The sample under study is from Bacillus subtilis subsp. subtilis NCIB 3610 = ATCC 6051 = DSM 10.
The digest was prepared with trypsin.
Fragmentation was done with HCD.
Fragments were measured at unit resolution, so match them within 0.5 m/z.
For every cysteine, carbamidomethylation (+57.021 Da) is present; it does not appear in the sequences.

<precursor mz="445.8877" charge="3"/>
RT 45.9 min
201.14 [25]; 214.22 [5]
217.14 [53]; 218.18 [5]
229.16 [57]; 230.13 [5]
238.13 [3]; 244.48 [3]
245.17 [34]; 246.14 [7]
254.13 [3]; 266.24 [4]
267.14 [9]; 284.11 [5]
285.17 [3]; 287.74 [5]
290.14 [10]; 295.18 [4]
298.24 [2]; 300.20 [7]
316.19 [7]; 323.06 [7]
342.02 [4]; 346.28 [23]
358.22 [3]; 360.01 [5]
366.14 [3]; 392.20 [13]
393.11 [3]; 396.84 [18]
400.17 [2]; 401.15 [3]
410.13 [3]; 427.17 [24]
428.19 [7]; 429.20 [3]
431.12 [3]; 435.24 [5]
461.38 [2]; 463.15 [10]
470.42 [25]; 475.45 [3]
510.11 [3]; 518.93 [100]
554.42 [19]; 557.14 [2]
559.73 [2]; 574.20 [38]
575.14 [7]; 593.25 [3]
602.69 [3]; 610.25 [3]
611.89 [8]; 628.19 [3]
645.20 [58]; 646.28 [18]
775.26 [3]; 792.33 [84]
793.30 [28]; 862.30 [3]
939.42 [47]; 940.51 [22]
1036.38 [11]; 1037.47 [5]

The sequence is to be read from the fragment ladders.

For precursor m/z 445.8877 and charge 3+: neutral mass 1334.641 Da.

Reading the y ions from the C-terminus, with water plus a proton (19.018) as the start:
y2 290.14: +271.12 = a mass that would fit D + R
y3 427.17: +137.03 = H
y4 574.20: +147.03 = F
y5 645.20: +71.00 = A
y6 792.33: +147.13 = F
y7 939.42: +147.09 = F
y8 1036.38: +96.96 = P
Gap from the last y ion to MH+: 299.27 = a mass that would fit L/I + W

b ions: N-terminus first, starting mass one proton (1.007):
b2 229.16: +228.15 = a mass that would fit D + L/I, or E + V, or M + P, or N + N
b3 300.20: +71.04 = A

The steps fix [gap 228.15]APFFAFH[gap 271.12], where a mass stands for residues that they leave open.

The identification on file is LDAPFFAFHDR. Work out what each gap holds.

228.15 = LD (calculated 228.111)
271.12 = DR (calculated 271.128)
Whole peptide: calculated 1334.641 Da, measured 1334.641.

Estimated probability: 0.99
Fragment matches: a2 at 201.14; b2 at 229.16; y2 at 290.14; b3 at 300.20; y5++ at 323.06; b6++ or y8+++ at 346.28; y6++ at 396.84; y3-NH3 at 410.13; y3 at 427.17; y3 M+1 at 428.19; y7++ at 470.42; y8++ at 518.93; y9++ at 554.42; y4 at 574.20; y4 M+1 at 575.14; y10++ at 611.89; y5-NH3 at 628.19; y5 at 645.20; y5 M+1 at 646.28; y6-NH3 at 775.26; y6 at 792.33; y6 M+1 at 793.30; y7 at 939.42; y7 M+1 at 940.51; y8 at 1036.38; y8 M+1 at 1037.47